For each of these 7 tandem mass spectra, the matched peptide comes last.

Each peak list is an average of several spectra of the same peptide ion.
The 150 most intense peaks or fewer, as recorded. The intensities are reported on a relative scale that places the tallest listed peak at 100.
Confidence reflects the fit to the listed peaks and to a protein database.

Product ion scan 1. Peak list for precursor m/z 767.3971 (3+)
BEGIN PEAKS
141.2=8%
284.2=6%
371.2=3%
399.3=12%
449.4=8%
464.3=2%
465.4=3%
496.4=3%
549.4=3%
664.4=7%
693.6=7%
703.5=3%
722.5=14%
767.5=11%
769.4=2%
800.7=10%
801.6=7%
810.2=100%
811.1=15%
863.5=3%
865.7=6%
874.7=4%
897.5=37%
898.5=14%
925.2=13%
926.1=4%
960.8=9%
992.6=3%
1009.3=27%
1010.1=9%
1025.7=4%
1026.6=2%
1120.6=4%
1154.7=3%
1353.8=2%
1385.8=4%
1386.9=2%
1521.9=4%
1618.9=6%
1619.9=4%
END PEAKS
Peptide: AVIPATEPPAAQEKPPAPADDSK
Probability correct: 99%
Peak annotations: 284.2: b3+, 449.4: y9++, 464.3: y4+, 664.4: b7-H2O+, 693.6: b14-H2O++, 703.5: y7+, 810.2: y16++, 865.7: y17-H2O++, 897.5: y9+, 898.5: y9+ iso1, 925.2: y18++, 960.8: y19++, 1009.3: y20++, 1025.7: y10+, 1026.6: y10+ iso1, 1154.7: y11+, 1353.8: y13+, 1385.8: b14-H2O+, 1521.9: y15+, 1618.9: y16+, 1619.9: y16+ iso1

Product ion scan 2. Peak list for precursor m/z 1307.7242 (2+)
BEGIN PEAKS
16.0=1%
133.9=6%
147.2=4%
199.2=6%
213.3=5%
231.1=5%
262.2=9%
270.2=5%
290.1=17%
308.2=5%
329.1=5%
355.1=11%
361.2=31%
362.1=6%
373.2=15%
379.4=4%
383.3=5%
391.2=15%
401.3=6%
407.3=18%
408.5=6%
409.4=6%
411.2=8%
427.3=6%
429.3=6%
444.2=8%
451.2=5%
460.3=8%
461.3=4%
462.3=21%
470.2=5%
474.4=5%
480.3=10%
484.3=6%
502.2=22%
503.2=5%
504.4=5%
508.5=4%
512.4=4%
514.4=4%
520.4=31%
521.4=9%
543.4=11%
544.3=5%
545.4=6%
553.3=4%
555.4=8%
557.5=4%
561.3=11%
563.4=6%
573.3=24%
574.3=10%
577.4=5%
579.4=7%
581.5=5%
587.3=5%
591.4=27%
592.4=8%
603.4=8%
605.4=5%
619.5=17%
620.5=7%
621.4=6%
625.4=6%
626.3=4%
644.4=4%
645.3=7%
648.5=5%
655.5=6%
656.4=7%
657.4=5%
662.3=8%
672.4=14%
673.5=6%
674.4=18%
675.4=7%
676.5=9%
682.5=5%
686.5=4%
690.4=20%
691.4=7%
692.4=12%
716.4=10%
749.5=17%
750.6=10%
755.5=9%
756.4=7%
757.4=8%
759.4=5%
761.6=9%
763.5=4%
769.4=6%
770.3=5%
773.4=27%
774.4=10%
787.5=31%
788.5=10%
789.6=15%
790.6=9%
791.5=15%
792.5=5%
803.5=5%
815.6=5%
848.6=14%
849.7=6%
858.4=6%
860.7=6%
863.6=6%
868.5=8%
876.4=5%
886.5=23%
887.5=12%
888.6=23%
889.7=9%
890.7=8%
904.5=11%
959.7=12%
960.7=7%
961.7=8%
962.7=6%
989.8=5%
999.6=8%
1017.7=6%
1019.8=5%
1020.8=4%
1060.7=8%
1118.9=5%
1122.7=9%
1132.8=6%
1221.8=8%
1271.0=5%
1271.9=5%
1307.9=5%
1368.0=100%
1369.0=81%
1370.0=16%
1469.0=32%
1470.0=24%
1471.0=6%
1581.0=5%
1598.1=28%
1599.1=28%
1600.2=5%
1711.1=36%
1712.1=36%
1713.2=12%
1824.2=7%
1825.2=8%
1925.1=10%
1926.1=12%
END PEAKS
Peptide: ETC(+57.02)EAVTIIETPPLVIVGLVAYVK
Probability correct: 99%
Peak annotations: 147.2: y1+, 213.3: b2-H2O+, 231.1: b2+, 373.2: b3-H2O+, 391.2: b3+, 409.4: y3+, 480.3: y4+, 502.2: b4-H2O+, 520.4: b4+, 521.4: b4+ iso1, 563.4: a5+, 573.3: b5-H2O+, 574.3: b5-H2O+ iso1, 579.4: y5+, 591.4: b5+, 592.4: b5+ iso1, 662.3: a6+, 672.4: b6-H2O+, 673.5: b6-H2O+ iso1, 690.4: b6+, 691.4: b6+ iso1, 692.4: y6+, 749.5: y7+, 750.6: y7+ iso1, 773.4: b7-H2O+, 774.4: b7-H2O+ iso1, 791.5: b7+, 792.5: b7+ iso1, 848.6: y8+, 849.7: y8+ iso1, 876.4: a8+, 886.5: b8-H2O+, 887.5: b8-H2O+ iso1, 904.5: b8+, 961.7: y9+, 962.7: y9+ iso1, 999.6: b9-H2O+, 1017.7: b9+, 1060.7: y10+, 1271.0: y12+, 1368.0: y13+, 1369.0: y13+ iso1, 1469.0: y14+, 1470.0: y14+ iso1, 1581.0: y15-NH3+, 1598.1: y15+, 1599.1: y15+ iso1, 1711.1: y16+, 1712.1: y16+ iso1, 1824.2: y17+, 1825.2: y17+ iso1

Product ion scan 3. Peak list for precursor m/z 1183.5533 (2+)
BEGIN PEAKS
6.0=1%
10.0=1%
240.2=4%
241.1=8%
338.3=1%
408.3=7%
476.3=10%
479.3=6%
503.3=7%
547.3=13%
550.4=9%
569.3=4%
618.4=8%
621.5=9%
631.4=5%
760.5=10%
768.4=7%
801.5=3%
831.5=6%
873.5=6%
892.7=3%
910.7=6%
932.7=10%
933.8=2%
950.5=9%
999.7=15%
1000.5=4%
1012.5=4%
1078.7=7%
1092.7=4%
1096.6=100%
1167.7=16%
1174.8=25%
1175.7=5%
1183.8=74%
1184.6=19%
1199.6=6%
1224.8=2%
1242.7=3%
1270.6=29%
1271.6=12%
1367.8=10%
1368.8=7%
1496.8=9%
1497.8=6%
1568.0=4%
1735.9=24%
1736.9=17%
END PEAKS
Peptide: EEEDKPAAEEAAPPAAAAAAAEEK
Probability correct: 99%
Peak annotations: 241.1: b2-H2O+, 476.3: y4+, 503.3: b4+, 547.3: y5+, 618.4: y6+, 631.4: b5+, 760.5: y8+, 768.4: b15++, 831.5: y9+, 910.7: b19++, 932.7: y20++, 999.7: y11+, 1000.5: y11+ iso1, 1078.7: y12-H2O+, 1096.6: y12+, 1167.7: y13+, 1174.8: precursor-H2O++, 1199.6: b11+, 1242.7: a12+, 1270.6: b12+, 1271.6: b12+ iso1, 1367.8: y15+, 1368.8: y15+ iso1, 1496.8: y16+, 1497.8: y16+ iso1, 1568.0: y17+, 1735.9: y19+, 1736.9: y19+ iso1

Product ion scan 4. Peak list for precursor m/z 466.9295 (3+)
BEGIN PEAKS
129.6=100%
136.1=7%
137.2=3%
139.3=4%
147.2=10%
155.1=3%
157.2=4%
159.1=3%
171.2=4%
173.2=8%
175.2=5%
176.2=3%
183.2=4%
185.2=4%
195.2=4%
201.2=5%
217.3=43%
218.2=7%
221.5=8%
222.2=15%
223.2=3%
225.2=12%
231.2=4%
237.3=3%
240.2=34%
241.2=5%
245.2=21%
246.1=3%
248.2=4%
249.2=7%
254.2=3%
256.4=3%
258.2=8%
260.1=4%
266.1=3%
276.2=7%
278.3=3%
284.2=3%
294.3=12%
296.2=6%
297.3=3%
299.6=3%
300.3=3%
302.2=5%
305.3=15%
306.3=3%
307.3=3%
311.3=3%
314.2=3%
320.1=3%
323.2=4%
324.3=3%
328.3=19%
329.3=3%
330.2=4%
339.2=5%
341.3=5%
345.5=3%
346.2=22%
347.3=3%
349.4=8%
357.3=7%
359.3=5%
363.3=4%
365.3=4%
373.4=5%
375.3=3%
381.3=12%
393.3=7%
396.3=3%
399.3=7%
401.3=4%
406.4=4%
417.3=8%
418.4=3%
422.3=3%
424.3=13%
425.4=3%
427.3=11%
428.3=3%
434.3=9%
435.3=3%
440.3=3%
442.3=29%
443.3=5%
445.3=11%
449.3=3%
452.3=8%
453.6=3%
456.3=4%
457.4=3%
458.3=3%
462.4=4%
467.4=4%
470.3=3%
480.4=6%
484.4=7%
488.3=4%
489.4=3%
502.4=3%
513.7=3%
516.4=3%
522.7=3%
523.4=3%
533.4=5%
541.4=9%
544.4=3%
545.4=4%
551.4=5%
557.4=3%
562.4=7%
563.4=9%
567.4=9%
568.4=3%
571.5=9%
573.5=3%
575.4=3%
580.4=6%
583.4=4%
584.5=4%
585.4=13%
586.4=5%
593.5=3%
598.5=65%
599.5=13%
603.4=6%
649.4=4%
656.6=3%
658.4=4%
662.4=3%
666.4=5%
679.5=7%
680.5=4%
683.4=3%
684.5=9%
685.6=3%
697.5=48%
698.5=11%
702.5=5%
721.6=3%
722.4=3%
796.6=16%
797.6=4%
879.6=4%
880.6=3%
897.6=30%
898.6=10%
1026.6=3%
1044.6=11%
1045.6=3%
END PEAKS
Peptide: EKPFTVVGVHSAK
Probability correct: 99%
Peak annotations: 129.6: b2++, 147.2: y1+, 240.2: b2-H2O+, 258.2: b2+, 305.3: y3+, 381.3: y11+++, 424.3: y4-H2O+ or y12+++, 442.3: y4+, 443.3: y4+ iso1, 541.4: y5+, 571.5: y11++, 585.4: b5-H2O+, 598.5: y6+, 599.5: y6+ iso1, 603.4: b5+, 684.5: b6-H2O+, 685.6: b6-H2O+ iso1, 697.5: y7+, 698.5: y7+ iso1, 702.5: b6+, 796.6: y8+, 797.6: y8+ iso1, 897.6: y9+, 898.6: y9+ iso1, 1044.6: y10+, 1045.6: y10+ iso1

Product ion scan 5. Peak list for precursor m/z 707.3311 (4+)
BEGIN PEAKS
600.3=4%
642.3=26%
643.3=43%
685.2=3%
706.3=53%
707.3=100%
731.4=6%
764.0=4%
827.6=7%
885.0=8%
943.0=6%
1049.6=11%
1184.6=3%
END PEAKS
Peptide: EVEEIESQNDELQVDEQKHEDKR
Probability correct: 90%
Peak annotations: 600.3: b5+, 642.3: y10++, 827.6: y13++, 885.0: y14++ or b22+++, 1049.6: y17++, 1184.6: y9+

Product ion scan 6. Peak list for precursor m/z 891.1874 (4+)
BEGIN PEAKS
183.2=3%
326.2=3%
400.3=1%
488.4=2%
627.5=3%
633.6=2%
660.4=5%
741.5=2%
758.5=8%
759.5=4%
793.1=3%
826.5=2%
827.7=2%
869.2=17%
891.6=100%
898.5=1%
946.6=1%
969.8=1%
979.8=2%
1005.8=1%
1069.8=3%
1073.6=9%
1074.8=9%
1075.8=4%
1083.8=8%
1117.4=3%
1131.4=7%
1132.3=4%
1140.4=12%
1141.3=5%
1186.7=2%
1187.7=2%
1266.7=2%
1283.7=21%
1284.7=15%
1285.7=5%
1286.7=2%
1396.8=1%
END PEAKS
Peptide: ERPQDAERRDEDEQLGQLLPLDAEVNGAAGGGR
Probability correct: 90%
Peak annotations: 183.2: b3-H2O++, 400.3: y5-NH3+, 488.4: y6+, 627.5: b10++, 741.5: y9-NH3+, 758.5: y9+, 759.5: y9+ iso1, 793.1: b20+++, 826.5: b7+, 869.2: b22+++, 979.8: y28+++, 1073.6: y12+, 1083.8: b18++, 1131.4: b19-H2O++, 1140.4: b19++, 1186.7: y13+, 1187.7: y13+ iso1, 1266.7: y14-NH3+, 1283.7: y14+, 1284.7: y14+ iso1, 1396.8: y15+

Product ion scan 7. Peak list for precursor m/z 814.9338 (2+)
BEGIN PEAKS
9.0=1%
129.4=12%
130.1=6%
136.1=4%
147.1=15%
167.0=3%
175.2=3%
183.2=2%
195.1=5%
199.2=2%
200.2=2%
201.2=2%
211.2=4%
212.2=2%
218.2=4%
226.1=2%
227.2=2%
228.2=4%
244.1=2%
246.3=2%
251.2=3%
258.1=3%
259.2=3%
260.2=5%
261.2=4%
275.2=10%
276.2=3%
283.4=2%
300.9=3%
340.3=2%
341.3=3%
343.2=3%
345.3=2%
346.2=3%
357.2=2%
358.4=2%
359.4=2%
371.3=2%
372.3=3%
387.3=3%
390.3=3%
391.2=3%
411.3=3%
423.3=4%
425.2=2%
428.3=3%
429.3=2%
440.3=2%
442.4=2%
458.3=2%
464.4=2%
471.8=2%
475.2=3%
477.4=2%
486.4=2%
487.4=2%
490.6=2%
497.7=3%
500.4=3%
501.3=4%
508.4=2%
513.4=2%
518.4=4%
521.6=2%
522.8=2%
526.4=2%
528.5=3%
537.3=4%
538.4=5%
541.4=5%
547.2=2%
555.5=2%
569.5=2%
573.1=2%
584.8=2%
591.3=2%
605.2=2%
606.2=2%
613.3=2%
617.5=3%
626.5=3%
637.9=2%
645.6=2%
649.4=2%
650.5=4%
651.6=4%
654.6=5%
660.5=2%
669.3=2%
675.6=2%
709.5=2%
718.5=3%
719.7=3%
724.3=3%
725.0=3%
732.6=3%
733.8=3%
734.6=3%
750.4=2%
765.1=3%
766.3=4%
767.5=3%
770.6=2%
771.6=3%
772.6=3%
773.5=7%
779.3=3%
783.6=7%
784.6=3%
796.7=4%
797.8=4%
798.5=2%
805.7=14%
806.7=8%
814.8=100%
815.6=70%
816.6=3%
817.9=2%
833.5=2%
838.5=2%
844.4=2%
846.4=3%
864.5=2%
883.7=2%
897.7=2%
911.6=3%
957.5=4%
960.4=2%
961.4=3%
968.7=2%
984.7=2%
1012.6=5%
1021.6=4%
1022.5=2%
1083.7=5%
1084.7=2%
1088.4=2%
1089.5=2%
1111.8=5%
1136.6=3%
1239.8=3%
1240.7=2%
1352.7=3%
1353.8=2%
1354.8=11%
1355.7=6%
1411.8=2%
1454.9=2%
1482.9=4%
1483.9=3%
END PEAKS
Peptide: AREAILEQTVQDGAK
Probability correct: 99%
Peak annotations: 129.4: y1-H2O+ or y3-H2O++, 147.1: y1+, 201.2: y2-NH3+, 211.2: b2-NH3+, 218.2: y2+, 228.2: b2+, 275.2: y3+, 340.3: b3-NH3+, 357.2: b3+, 390.3: y4+, 411.3: b4-NH3+, 428.3: b4+, 500.4: y5-H2O+, 501.3: y5-NH3+, 513.4: a5+, 518.4: y5+, 541.4: b5+, 617.5: y6+, 626.5: a6+, 654.6: b6+, 718.5: y7+, 783.6: b7+, 784.6: b7+ iso1, 805.7: precursor-H2O++, 846.4: y8+, 911.6: b8+, 1012.6: b9+, 1111.8: b10+, 1239.8: b11+, 1240.7: b11+ iso1, 1354.8: b12+, 1355.7: b12+ iso1, 1411.8: b13+, 1482.9: b14+, 1483.9: b14+ iso1

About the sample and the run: The sample is from Zea mays. Dissociation method: HCD. Fragment masses are of low resolution, good to about 0.5 m/z.